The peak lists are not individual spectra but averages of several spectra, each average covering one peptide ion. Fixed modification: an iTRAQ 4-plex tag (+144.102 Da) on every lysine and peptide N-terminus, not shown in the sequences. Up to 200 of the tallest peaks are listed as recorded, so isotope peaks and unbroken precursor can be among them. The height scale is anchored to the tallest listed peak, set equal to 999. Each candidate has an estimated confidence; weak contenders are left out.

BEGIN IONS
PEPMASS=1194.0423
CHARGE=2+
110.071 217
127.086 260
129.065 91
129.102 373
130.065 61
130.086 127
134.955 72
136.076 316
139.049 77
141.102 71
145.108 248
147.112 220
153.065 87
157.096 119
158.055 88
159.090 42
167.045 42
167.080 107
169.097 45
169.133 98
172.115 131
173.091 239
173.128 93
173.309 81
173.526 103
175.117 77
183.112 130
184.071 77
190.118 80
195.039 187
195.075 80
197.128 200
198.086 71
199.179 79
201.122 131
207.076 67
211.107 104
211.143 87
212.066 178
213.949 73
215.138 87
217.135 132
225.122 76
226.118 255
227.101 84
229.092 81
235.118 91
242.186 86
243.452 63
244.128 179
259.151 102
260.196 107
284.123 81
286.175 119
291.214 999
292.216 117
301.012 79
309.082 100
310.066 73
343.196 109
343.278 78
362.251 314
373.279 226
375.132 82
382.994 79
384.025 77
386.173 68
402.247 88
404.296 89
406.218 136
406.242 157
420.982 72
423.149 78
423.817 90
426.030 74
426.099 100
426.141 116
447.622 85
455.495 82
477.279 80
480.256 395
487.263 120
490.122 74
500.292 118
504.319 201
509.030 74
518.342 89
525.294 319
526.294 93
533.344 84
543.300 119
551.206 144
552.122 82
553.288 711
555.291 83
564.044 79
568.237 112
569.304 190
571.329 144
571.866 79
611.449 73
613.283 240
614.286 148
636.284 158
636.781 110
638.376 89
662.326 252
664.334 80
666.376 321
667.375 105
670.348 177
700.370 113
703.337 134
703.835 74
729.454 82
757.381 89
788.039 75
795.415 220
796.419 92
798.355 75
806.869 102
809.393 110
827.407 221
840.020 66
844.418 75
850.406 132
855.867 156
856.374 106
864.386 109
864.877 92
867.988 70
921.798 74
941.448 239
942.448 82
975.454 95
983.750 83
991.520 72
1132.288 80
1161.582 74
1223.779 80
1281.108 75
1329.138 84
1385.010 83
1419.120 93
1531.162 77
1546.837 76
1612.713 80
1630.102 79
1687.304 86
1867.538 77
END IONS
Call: NFFLEQMENDMSSTYDK
Confidence: 99%
Other candidates: none
Formula: C98[13C]6H155N23[15N]2O35S2
Calculated mass: 2386.0701 Da
Species: Plasmodium falciparum
Order not fixed by the main ion series: Q6-D10
Peak assignments:
- 136.076: Y immonium
- 145.108: intact tag
- 259.151: b1
- 291.214: y1
- 292.216: y1 isotope
- 375.132: int(MEN)
- 406.218: b2
- 406.242: y2
- 525.294: a3
- 526.294: a3 isotope
- 553.288: b3
- 569.304: y3
- 638.376: a4
- 666.376: b4
- 667.375: b4 isotope
- 670.348: y4
- 757.381: y5
- 795.415: b5
- 796.419: b5 isotope
- 844.418: y6
- 975.454: y7

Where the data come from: The sample comes from Plasmodium falciparum. The method of fragmentation was HCD.